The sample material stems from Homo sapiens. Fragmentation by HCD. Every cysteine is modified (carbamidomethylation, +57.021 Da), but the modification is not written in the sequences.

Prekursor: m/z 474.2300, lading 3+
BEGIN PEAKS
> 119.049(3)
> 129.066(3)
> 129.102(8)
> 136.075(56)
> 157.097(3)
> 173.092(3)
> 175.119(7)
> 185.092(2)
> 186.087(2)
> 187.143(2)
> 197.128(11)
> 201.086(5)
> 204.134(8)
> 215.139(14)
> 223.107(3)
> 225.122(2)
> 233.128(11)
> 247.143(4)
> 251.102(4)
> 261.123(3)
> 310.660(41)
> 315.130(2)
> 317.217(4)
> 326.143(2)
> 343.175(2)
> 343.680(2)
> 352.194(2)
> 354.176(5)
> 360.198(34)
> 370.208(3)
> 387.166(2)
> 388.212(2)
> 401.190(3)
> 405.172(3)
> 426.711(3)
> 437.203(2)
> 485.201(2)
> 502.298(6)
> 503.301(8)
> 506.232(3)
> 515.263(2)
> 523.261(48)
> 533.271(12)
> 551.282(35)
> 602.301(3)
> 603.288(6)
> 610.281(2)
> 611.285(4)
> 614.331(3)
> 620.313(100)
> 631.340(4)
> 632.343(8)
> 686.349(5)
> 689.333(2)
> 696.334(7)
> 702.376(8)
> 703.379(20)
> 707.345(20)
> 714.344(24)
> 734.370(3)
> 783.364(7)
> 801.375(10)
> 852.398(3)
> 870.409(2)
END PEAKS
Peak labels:
y1 +R: 175.119
y3 +GQ: 360.198
y4 +Y: 523.261
y5 +P: 620.313
y5++: 310.660
y6 +S: 707.345
y6++: 354.176
y7 +Y: 870.409
b5: 551.282
b6 +Y: 714.344
b7 +S: 801.375
b7++: 401.190
y3-NH3: 343.175
y4-NH3: 506.232
y5-NH3: 603.288
y6-H2O: 689.333
y7-H2O: 852.398
b4-H2O: 370.208
b5-H2O: 533.271
b6-H2O: 696.334
b7-H2O: 783.364
a6: 686.349
int SP-CO: 157.097
int TA: 173.092
int SP: 185.092
int GQ: 186.087
int SY-CO: 223.107
int PY-CO: 233.128
int SY: 251.102
int PY: 261.123
int ASYY: 485.201
immonium Y: 136.075
Leading candidate: KTASYYSPYGQR [90%]
Formula: C64H93N17O20
Theoretical neutral mass: 1419.6783 Da
Matched intensity: 76%
Cleavages seen: 6 of 11
Precursor neutral mass: 1419.668 Da
Stretches of unproven order: K1-Y5, G10-Q11